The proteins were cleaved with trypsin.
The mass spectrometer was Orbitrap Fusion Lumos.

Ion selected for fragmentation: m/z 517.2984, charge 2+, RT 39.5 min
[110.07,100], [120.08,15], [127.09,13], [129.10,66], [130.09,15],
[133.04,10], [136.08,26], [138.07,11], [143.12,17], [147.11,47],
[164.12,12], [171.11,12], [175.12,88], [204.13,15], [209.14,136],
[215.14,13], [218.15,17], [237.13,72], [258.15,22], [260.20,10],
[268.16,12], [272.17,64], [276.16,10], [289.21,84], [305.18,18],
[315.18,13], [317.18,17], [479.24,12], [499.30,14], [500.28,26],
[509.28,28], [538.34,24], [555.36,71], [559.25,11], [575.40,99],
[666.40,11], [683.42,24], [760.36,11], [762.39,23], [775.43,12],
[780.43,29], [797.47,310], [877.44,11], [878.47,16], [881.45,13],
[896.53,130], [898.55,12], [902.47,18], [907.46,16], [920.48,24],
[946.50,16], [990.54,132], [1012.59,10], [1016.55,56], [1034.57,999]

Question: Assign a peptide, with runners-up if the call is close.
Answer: HVNQPGILR
ID confidence: very strong

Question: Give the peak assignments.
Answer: H immonium 110.07 | y1 175.12 | a2 209.14 | b2 237.13 | internal PGI 268.16 | b4 479.24 | y5-17 538.34 | y5 555.36 | y6-17 666.40 | y6 683.42 | y7-17 780.43 | y7 797.47 | y8 896.53